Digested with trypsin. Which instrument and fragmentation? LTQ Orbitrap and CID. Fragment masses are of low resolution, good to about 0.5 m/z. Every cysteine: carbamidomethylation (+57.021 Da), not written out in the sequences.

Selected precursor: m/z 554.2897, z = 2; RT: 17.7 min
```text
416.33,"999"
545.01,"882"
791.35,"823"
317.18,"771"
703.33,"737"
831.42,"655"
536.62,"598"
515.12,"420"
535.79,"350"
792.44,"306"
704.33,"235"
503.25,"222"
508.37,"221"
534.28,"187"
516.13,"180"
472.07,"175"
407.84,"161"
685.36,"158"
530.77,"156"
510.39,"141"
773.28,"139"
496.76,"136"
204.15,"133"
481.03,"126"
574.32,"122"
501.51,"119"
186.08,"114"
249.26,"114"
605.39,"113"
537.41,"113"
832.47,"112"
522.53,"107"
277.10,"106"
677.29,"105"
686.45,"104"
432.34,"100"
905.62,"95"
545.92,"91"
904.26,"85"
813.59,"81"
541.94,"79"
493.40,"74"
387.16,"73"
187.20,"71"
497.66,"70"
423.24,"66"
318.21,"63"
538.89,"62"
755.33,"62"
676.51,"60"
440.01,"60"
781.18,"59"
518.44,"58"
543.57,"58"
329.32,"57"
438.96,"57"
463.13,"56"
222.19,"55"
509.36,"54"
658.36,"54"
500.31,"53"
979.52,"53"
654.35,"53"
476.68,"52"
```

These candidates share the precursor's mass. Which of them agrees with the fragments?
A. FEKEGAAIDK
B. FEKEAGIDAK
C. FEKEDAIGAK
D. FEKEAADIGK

Candidate D: FEKEAADIGK.

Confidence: 99%
Ion assignments: y8++ at 416.33, parent-H2O++ at 545.01, b7 at 791.35, y3 at 317.18, y7 at 703.33, y8 at 831.42, b7 isotope at 792.44, y7 isotope at 704.33, y5 at 503.25, b4 at 534.28, y7-H2O at 685.36, b7-H2O at 773.28, y2 at 204.15, y6 at 574.32, y2-H2O at 186.08, b5 at 605.39, y8 isotope at 832.47, b2 at 277.10, y4 at 432.34, b3-H2O at 387.16, b6-H2O at 658.36